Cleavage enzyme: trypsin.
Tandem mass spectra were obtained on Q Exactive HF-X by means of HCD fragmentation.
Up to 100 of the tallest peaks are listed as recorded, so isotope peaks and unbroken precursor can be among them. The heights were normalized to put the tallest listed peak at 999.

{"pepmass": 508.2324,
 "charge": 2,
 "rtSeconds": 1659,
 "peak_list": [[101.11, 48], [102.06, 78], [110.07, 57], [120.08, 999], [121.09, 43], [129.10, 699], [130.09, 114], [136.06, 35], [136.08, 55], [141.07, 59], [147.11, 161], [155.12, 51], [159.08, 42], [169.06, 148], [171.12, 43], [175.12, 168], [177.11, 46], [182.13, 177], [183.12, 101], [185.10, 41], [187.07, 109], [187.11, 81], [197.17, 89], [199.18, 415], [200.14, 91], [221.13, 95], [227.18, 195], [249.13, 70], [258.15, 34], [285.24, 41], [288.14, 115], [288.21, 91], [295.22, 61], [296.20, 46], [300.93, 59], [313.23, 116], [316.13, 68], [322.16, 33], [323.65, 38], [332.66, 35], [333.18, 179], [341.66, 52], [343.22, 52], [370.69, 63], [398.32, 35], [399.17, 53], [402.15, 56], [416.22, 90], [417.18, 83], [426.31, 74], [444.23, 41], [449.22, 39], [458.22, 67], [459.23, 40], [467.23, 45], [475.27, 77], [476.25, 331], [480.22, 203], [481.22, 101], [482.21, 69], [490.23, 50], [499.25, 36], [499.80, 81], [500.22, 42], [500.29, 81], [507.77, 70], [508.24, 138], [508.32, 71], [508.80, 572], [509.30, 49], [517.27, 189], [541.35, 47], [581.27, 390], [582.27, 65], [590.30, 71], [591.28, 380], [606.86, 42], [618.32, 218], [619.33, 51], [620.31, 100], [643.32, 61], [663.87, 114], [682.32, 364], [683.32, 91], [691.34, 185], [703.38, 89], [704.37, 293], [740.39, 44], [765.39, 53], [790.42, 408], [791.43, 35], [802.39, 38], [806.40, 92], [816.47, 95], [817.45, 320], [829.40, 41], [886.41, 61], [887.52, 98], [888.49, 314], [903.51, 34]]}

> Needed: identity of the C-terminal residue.
Lysine, symbol K.

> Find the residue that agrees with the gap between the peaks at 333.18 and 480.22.
The gap is 147.04, which matches methionine (M) with oxidation, residue mass 147.04.

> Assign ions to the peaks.
147.11 -> y1 +K; 333.18 -> y3 +GE; 480.22 -> y4 +M(ox); 581.27 -> y5 +T; 682.32 -> y6 +T; 341.66 -> y6(2+); 886.41 -> y8 +GF; 187.07 -> b2 +EG; 129.10 -> y1-18; 130.09 -> y1-17; 258.15 -> y2-18; 416.22 -> y4-64; 517.27 -> y5-64; 618.32 -> y6-64; 332.66 -> y6-18(2+); 765.39 -> y7-64; 169.06 -> b2-18; 316.13 -> b3-18; 417.18 -> b4-18; 102.06 -> a1; 159.08 -> a2; 101.11 -> immonium K; 120.08 -> immonium F; 121.09 -> immonium F 13C; 481.22 -> y4 13C; 582.27 -> y5 13C; 619.33 -> y6-64 13C; 683.32 -> y6 13C

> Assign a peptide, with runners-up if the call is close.
EGFTTM(ox)GEK
Confidence: very high, 99%
Also possible: n/a
Apparently also in the isolation window: KAILNTAER (2+), giving 175.12 -> y1; 200.14 -> b2; 313.23 -> b3; 426.31 -> b4; 476.25 -> y4; 590.30 -> y5; 703.38 -> y6; 816.47 -> y7